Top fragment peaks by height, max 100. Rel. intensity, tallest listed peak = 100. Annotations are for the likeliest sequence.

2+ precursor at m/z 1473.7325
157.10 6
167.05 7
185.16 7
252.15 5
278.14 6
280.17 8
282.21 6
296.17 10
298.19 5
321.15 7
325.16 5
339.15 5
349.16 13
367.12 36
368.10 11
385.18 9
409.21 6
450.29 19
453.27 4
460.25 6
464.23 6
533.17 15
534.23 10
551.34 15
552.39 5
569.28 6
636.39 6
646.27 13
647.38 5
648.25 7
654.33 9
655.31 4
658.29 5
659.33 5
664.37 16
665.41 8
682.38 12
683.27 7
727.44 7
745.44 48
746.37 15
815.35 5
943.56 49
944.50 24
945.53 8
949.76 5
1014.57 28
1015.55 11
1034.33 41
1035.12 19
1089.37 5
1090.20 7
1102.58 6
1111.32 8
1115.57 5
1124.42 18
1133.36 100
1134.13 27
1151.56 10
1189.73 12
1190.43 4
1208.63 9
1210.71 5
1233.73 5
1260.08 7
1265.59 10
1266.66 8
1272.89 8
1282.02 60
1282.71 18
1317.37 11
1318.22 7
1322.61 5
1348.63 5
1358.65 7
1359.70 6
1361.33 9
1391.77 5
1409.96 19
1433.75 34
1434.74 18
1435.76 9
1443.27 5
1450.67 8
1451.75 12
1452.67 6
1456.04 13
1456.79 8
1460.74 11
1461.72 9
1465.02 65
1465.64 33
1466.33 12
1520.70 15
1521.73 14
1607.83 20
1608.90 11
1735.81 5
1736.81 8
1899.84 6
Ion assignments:
m/z 185.16: y(1)
m/z 282.21: y(2)
m/z 450.29: y(4)
m/z 551.34: y(5)
m/z 648.25: y(6)
m/z 745.44: y(7)
m/z 943.56: y(9)
m/z 1014.57: y(10)
m/z 1151.56: y(11)
m/z 1208.63: y(12)
m/z 1265.59: y(13)
m/z 1433.75: y(15)
m/z 1520.70: y(16)
m/z 1607.83: y(17)
m/z 1735.81: y(18)
m/z 1034.33: y(21)^2
m/z 1133.36: y(23)^2
m/z 1282.02: y(26)^2
m/z 1317.37: y(27)^2
m/z 385.18: b(4)
m/z 569.28: b(6)
m/z 682.38: b(7)
m/z 167.05: y(1)-18
m/z 727.44: y(7)-18
m/z 296.17: b(3)-18
m/z 367.12: b(4)-18
m/z 464.23: b(5)-18
m/z 664.37: b(7)-18
m/z 1322.61: b(13)-17
m/z 654.33: a(7)
m/z 1189.73: y(24)^2 or b(25)-18^2
m/z 1465.02: precursor-18^2
m/z 1465.64: precursor-17^2
m/z 368.10: b(4)-18 iso1
m/z 552.39: y(5) iso1
m/z 665.41: b(7)-18 iso1
m/z 683.27: b(7) iso1
m/z 746.37: y(7) iso1
m/z 944.50: y(9) iso1
m/z 1015.55: y(10) iso1
m/z 1266.66: y(13) iso1
m/z 1434.74: y(15) iso1
m/z 1521.73: y(16) iso1
m/z 1608.90: y(17) iso1
Likeliest peptide: EPSAPSIPTPAYQSSPAGGHAPTPPTPAPR(+10)
Confidence: 99%
Also possible: none
PTMs: a heavy SILAC label on R30
Elemental formula: C124[13C]6H198N32[15N]4O42
Explained intensity: 65%
Source protein: Programmed cell death 6-interacting protein (PDCD6IP, Q8WUM4)
Residues: 716-745
Species: Homo sapiens
Observed mass: 2945.450 Da
Order taken from the database: E1-S3, P5-S6, P8-T9, P10-Y12, P16-A17, P22-T23, P27-A28

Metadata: The sample was sourced from Homo sapiens. The instrument used was Orbitrap Fusion. Low-resolution MS/MS; allow 0.5 m/z on fragment masses.